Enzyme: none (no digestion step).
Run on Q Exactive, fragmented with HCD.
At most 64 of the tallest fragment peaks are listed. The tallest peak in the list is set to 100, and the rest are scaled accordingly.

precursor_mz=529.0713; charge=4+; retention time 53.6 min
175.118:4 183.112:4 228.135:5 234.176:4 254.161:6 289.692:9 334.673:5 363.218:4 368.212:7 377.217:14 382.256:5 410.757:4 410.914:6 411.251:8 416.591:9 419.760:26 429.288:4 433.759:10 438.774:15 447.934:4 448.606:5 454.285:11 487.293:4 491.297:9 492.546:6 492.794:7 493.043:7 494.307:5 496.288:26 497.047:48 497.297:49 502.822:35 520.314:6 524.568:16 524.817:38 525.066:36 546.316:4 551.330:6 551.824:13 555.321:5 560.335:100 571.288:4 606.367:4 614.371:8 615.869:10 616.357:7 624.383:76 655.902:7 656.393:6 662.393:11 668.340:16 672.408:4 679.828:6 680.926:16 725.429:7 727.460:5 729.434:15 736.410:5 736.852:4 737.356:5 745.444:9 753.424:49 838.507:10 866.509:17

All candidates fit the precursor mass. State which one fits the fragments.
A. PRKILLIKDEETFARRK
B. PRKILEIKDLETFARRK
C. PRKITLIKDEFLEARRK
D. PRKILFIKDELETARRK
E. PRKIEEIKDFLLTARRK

E
Matched b and y ions: 5 for A, 5 for B, 5 for C, 5 for D and 17 for E.

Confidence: secure
Peak labels: 560.335 (y9²⁺), 624.383 (b5), 753.424 (b6), 497.297 (y12³⁺), 524.817 (prec-NH3⁴⁺), 525.066 (prec-NH3⁴⁺+i), 502.822 (y8²⁺), 866.509 (b7), 524.568 (prec-H2O⁴⁺), 680.926 (y11²⁺), 377.217 (b6²⁺), 551.824 (y9-NH3²⁺), 454.285 (y11³⁺), 433.759 (b7²⁺), 615.869 (y10-NH3²⁺), 416.591 (y10³⁺), 745.444 (y12²⁺), 614.371 (y5-NH3), 725.429 (a6), 368.212 (b6-H2O²⁺), 551.330 (y9-H2O²⁺), 656.393 (b16³⁺), 254.161 (b2), 382.256 (b3), 727.460 (y6-NH3), 494.307 (y8-NH3²⁺), 555.321 (b9²⁺), 606.367 (b5-H2O), 429.288 (y7²⁺), 546.316 (b9-H2O²⁺), 672.408 (y11-NH3²⁺)